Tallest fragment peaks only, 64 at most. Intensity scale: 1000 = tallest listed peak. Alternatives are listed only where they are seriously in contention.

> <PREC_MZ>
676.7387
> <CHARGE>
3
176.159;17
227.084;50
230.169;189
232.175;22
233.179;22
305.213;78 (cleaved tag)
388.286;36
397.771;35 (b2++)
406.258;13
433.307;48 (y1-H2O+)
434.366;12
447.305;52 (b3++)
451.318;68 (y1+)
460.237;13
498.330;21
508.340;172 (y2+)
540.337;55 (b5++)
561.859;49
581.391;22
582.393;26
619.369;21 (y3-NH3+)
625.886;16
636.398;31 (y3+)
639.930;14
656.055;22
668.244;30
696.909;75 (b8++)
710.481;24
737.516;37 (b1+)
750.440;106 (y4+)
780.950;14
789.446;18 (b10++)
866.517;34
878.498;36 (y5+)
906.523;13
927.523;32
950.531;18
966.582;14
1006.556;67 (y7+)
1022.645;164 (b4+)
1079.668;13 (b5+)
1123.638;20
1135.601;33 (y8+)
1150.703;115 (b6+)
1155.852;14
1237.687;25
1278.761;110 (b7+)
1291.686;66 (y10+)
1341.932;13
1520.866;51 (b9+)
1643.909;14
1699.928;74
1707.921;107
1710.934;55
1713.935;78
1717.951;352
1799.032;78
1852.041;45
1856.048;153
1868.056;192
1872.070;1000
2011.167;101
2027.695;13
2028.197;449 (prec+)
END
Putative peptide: (+304.21)-K(+304.21)GVEGAQNQGK(+304.21) (very high, 99%)
Formula: C69[13C]21H153N19[15N]6O26
Mass error: -0.1 ppm
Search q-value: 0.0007
From protein: Ribosome-binding protein 1 (Rrbp1, F1M853)
Location: 360-370
Measured neutral mass: 2027.194 Da

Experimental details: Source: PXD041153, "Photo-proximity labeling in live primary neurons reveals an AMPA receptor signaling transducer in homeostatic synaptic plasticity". The sample was prepared from Rattus norvegicus. Photo-proximity labeling with antibody-conjugated flavin photocatalysts was used in live primary rat neurons to biotinylate and recover proteins near the GluA1 subunit of AMPA receptors. Enriched proteins were quantified by TMT multiplexed proteomics to find interactors, leading to a calcium sensor involved in homeostatic plasticity. Sample conditions: material: primary neurons. Proteins were proteolysed with trypsin. Spectra from Orbitrap Exploris 480. Processing: isotope clusters collapsed and converted to charge 1; other peaks left as measured.